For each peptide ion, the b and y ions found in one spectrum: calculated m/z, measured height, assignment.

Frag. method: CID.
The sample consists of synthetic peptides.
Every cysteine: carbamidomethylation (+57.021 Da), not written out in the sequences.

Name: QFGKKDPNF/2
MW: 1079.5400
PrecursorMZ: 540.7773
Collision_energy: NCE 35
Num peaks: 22
166.09 5 y1
231.13 8 b4++
276.13 6 b2
280.13 4 y2
295.18 1 b5++
333.16 1 b3
374.70 2 y6++
377.18 100 y3
401.22 3 b7++
403.21 11 y7++
458.24 36 b8++
461.25 17 b4
476.75 10 y8++
492.21 10 y4
589.35 2 b5
620.30 11 y5
704.37 40 b6
748.40 2 y6
801.43 1 b7
805.42 16 y7
915.47 4 b8
952.49 2 y8

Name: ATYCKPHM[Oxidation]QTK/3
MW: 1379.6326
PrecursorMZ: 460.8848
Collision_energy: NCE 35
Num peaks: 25
147.11 2 y1
173.09 10 b2
188.61 1 y3++
248.16 1 y2
262.13 1 y4++
312.64 1 b5++
330.66 1 y5++
336.16 1 b3
361.17 1 b6++
376.22 2 y3
379.19 4 y6++
443.23 33 y7++
503.22 2 b8++
523.25 23 y8++
523.25 23 y4
567.25 2 b9++
604.78 100 y9++
617.77 10 b10++
655.30 24 y10++
660.31 17 y5
721.33 1 b6
757.37 4 y6
858.39 1 b7
885.46 1 y7
1045.49 1 y8

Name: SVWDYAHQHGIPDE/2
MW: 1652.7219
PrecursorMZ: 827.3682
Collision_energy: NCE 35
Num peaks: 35
263.09 3 y2
360.14 47 y3
373.19 1 b3
398.19 1 y7++
430.19 1 b7++
473.22 3 y4
488.21 2 b4
494.22 2 b8++
502.23 2 y9++
530.25 3 y5
562.75 1 b9++
583.76 1 y10++
591.26 12 b10++
641.28 7 y11++
647.80 21 b11++
651.28 3 b5
667.30 11 y6
696.33 15 b12++
722.31 4 b6
734.32 17 y12++
753.84 41 b13++
795.36 13 y7
859.37 6 b7
932.42 9 y8
987.43 6 b8
1003.46 5 y9
1124.49 10 b9
1166.52 6 y10
1181.51 4 b10
1281.55 4 y11
1294.60 100 b11
1391.65 1 b12
1467.63 2 y12
1506.68 1 b13
1566.70 1 y13

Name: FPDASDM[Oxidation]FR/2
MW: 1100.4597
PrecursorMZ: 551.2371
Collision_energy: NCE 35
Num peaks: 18
175.12 3 y1
245.13 5 b2
322.19 4 y2
336.14 1 y5++
360.16 6 b3
429.18 3 y7++
431.19 6 b4
469.22 23 y3
477.70 100 y8++
518.22 11 b5
584.25 8 y4
633.25 8 b6
671.28 27 y5
742.32 17 y6
780.29 1 b7
857.35 36 y7
927.36 2 b8
954.40 4 y8

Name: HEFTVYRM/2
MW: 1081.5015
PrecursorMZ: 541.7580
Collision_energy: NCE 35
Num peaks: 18
258.12 1 b4++
267.11 40 b2
306.16 2 y2
307.65 1 b5++
335.17 1 y5++
389.18 1 b6++
414.18 9 b3
467.23 17 b7++
469.22 11 y3
473.23 1 y7++
515.22 4 b4
568.29 9 y4
614.29 4 b5
669.34 27 y5
777.36 2 b6
816.41 100 y6
933.46 3 b7
945.45 33 y7

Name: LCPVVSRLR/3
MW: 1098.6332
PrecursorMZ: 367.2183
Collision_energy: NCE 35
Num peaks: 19
144.61 1 y2++
175.12 1 y1
266.17 1 y4++
274.12 100 b2
288.20 1 y2
315.71 2 y5++
365.24 1 y6++
371.17 1 b3
444.30 1 y3
463.27 1 b8++
470.24 1 b4
493.78 30 y8++
531.34 1 y4
569.31 1 b5
630.40 1 y5
656.34 1 b6
729.47 1 y6
812.44 1 b7
826.53 1 y7